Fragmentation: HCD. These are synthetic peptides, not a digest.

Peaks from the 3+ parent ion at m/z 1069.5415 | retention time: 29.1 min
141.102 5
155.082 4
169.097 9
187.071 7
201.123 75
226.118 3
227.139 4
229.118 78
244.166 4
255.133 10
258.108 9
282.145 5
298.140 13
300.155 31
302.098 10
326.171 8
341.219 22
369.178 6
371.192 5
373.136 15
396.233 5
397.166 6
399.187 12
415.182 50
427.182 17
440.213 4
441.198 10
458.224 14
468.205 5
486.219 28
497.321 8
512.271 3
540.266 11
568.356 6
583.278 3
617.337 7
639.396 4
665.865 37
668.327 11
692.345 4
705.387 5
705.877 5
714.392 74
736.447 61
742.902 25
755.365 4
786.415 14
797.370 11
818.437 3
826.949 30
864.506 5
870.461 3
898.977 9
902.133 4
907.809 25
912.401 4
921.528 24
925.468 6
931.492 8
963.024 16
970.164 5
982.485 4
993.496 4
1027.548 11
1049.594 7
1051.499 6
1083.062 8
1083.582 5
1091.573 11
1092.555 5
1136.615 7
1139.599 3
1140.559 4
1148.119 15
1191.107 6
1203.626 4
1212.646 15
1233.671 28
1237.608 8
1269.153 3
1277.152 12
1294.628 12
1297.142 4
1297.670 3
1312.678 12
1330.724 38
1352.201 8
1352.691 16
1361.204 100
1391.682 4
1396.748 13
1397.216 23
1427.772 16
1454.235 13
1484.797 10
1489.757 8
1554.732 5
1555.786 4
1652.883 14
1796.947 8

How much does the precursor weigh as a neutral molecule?
Using (m/z − 1.00728) × 3, the mass is 3205.603 Da.

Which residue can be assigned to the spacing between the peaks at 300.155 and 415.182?
Taking the difference yields 115.027, in agreement with aspartate (D), residue mass 115.027.

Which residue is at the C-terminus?
Residue: lysine (K).

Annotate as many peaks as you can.
y_2	244.166
y_3	341.219
y_4	497.321
y_5	568.356
y_6	639.396
y_7	736.447
y_8	864.506
y_9	921.528
y_10	1049.594
y_11	1136.615
y_12	1233.671
y_12++	617.337
y_13	1330.724
y_13++	665.865
y_14	1427.772
y_14++	714.392
y_15	1484.797
y_15++	742.902
y_17	1652.883
y_17++	826.949
y_18++	870.461
y_19	1796.947
y_19++	898.977
y_20++	963.024
y_21++	1027.548
y_22++	1091.573
y_23++	1148.119
y_24++	1212.646
y_25++	1277.152
y_26++	1312.678
y_27++	1361.204
y_29++	1454.235
y_30++	1489.757
b_2	229.118
b_3	300.155
b_4	415.182
b_5	486.219
b_6	583.278
b_9	912.401
b_15	1554.732
y_2-NH3	227.139
y_14-H2O++	705.387
y_14-NH3++	705.877
y_17-NH3++	818.437
y_22-NH3++	1083.062
y_23-NH3++	1139.599
y_24-H2O++	1203.626
y_27-H2O++	1352.201
y_27-NH3++	1352.691
b_3-H2O	282.145
b_5-H2O	468.205
a_2	201.123
a_5	458.224
int. AP-CO	141.102
int. GP	155.082
int. AP	169.097
int. AD	187.071
int. QP	226.118
int. QE	258.108
int. PAE	298.140
int. APAE	369.178
int. ELQ	371.192
int. PAAR	396.233
int. PAEE	427.182
int. PAEEL	540.266
int. PAEELQ	668.327

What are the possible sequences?
DLADAPAEELQEKGSPAGPPPSQGQPAARPPK
How sure: near certain

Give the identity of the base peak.
m/z 1361.204 is assigned as y_27++, that is, the last 27 residues (PAEELQEKGSPAGPPPSQGQPAARPPK), charge 2+.

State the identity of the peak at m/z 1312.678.
m/z 1312.678: y_26++, the last 26 residues (AEELQEKGSPAGPPPSQGQPAARPPK), charge 2+.

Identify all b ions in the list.
b2, b3, b4, b5, b6, b9 and b15.

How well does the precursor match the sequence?
Using the theoretical m/z of 1069.5407, one obtains an error of +0.7 ppm.